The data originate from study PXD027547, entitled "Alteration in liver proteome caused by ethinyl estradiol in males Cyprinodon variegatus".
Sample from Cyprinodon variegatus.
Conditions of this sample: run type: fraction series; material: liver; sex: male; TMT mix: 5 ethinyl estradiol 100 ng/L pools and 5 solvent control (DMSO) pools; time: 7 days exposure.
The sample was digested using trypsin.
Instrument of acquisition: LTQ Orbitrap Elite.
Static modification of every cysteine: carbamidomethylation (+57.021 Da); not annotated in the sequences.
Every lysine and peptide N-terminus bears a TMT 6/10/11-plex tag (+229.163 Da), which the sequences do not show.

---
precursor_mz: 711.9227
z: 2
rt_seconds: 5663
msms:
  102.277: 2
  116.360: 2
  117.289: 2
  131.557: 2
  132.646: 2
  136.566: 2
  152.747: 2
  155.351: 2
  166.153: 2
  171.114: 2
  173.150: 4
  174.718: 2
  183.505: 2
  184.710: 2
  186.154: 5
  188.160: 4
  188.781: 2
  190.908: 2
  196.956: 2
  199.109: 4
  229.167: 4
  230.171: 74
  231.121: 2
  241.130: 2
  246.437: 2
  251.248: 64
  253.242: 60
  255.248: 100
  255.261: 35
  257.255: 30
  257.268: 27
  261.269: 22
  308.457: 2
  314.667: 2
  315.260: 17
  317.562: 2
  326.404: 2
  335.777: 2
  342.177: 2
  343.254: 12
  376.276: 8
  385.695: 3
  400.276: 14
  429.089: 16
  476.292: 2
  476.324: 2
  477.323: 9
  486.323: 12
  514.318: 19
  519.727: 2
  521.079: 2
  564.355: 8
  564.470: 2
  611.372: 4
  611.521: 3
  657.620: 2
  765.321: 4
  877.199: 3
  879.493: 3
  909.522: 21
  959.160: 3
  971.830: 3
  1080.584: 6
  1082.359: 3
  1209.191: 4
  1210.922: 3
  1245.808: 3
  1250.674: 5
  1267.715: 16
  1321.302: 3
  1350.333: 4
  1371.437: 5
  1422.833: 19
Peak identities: 376.276 y1 +K, 477.323 y2 +T, 564.355 y3 +S, 909.522 y6 +PTF, 1080.584 y8 +GN, 343.254 b1 +I, 400.276 b2 +G, 514.318 b3 +N, 611.372 b4 +P, 315.260 a1, 486.323 a3, 1422.833 parent, 230.171 intact tag
Suggested sequence: IGNPTFSTK
Confidence: almost certain
Also possible: -
Mods: only the fixed ones
Calculated monoisotopic mass: 1421.8284 Da
Mass error: +1.7 ppm
Cleavages seen: 7 of 8
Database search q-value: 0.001
Protein: Peptide-N(4)-(N-acetyl-beta-glucosaminyl)asparagine amidase (A0A3Q2CPZ5)
Residues: 46-54
Taxon: Cyprinodon variegatus
Neutral mass: 1421.831 Da